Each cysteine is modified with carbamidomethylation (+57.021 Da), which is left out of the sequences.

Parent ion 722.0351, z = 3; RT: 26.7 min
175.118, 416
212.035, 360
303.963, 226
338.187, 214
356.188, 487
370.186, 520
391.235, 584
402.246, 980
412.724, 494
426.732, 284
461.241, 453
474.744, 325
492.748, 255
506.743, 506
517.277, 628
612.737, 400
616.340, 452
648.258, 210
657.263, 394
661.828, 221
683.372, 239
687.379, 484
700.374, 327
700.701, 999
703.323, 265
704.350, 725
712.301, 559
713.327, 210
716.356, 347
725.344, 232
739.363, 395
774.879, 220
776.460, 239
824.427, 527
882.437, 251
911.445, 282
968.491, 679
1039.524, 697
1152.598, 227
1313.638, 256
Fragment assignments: 700.701: prec-CH4SO^3+, 402.246: y4, 704.350: y14-H2O^2+, 1039.524: y11, 968.491: y10, 517.277: y5, 824.427: y8, 370.186: b6^2+, 506.743: b8^2+, 412.724: y8^2+, 687.379: y7, 616.340: y6, 175.118: y1, 739.363: b6, 716.356: prec-NH3^3+, 426.732: b7^2+, 1152.598: y12, 661.828: b12-H2O^2+, 774.879: b14^2+
ID: RINM[+15.9949]AHLCIAGSHAVN[+0.9840]GVAR (confidence 98%)
Theoretical neutral mass: 2163.0790 Da | Precursor error: +2.1 ppm | Explained intensity: 59% | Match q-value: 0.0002 | Neutral mass: 2163.083 Da | Order taken from the database: R1-H6, G11-S12, G17-A19

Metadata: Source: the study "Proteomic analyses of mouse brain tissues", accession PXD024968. The sample is from Mus musculus. Enzyme: trypsin. Acquisition details: instrument Q Exactive HF, fragmentation HCD.